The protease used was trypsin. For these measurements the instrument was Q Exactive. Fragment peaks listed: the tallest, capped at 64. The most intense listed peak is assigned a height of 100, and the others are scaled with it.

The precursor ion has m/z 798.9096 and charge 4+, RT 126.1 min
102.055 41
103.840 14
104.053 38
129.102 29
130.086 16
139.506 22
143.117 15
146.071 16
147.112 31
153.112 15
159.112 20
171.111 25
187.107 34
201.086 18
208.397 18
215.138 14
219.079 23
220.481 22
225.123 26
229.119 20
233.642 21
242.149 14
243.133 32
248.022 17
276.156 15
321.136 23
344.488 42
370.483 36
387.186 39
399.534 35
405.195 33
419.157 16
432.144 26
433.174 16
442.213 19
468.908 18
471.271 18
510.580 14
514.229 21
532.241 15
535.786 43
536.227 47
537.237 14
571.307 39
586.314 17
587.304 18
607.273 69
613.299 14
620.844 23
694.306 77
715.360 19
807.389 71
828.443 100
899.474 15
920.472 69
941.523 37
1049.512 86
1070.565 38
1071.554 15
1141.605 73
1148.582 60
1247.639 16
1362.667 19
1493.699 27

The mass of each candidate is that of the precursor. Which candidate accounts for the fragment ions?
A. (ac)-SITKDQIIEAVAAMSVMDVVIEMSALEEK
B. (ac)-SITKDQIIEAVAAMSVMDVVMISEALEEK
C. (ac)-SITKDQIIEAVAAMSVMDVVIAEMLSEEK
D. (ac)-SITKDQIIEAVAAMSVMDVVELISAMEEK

Answer: D
b and y ions matched: 20 for A, 19 for B, 19 for C and 23 for D.

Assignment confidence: 99%
Matched peaks: 147.112 y1, 276.156 y2, 405.195 y3, 607.273 y5, 694.306 y6, 807.389 y7, 920.472 y8, 1049.512 y9, 1148.582 y10, 1247.639 y11, 1362.667 y12, 1493.699 y13, 243.133 b2, 587.304 b5, 715.360 b6, 828.443 b7, 941.523 b8, 471.271 b8^2+, 1070.565 b9, 535.786 b9^2+, 1141.605 b10, 571.307 b10^2+, 620.844 b11^2+, 129.102 y1-H2O, 130.086 y1-NH3, 387.186 y3-H2O, 225.123 b2-H2O, 102.055 a1, 215.138 a2, 143.117 AV-CO internal, 159.112 SV-CO internal, 171.111 AV internal, 187.107 SV internal, 201.086 EA internal, 219.079 MS internal, 229.119 VE internal, 242.149 QI internal, 419.157 SAME internal, 433.174 SVMD internal, 104.053 imm M